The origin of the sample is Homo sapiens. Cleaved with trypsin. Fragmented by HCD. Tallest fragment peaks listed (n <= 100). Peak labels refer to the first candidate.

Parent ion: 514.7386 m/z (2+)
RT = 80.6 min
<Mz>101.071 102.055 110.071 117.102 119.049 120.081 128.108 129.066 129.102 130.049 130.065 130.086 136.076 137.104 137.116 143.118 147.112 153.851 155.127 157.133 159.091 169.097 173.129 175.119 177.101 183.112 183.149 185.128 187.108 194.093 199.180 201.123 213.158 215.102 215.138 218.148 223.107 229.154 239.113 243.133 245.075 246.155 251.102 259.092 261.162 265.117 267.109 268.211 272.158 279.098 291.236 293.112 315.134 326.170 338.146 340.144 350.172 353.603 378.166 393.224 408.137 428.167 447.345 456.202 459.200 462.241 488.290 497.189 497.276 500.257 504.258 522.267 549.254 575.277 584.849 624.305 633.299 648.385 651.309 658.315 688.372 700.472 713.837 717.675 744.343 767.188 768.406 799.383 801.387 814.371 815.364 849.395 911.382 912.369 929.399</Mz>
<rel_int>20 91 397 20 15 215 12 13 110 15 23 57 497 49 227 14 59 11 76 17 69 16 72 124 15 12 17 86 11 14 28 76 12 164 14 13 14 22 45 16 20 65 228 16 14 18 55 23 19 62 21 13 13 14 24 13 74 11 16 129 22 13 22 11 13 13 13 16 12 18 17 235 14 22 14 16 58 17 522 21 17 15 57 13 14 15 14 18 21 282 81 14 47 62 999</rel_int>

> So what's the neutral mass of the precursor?
1027.463 Da, where the mass equals 2 times (m/z − 1.00728).

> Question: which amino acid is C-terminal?
Arginine, symbol R.

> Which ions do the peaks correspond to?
[(175.119, "y1"), (246.155, "y2"), (393.224, "y3"), (522.267, "y4"), (651.309, "y5"), (814.371, "y6"), (929.399, "y7"), (215.102, "b2"), (378.166, "b3"), (504.258, "y4-H2O"), (633.299, "y5-H2O"), (911.382, "y7-H2O"), (912.369, "y7-NH3"), (456.202, "y7-H2O++"), (187.108, "a2"), (350.172, "a3"), (251.102, "int(N[+0.9840]Y-CO)"), (259.092, "int(EE)"), (265.117, "int(YE-CO)"), (279.098, "int(N[+0.9840]Y)"), (293.112, "int(YE)"), (408.137, "int(N[+0.9840]YE)"), (102.055, "immonium E"), (120.081, "immonium F"), (136.076, "immonium Y")]

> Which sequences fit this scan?
VN[+0.9840]YEEFAR
Confidence: near certain, 99%

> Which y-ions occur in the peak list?
y1, y2, y3, y4, y5, y6 and y7.

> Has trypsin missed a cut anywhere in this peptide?
No missed sites.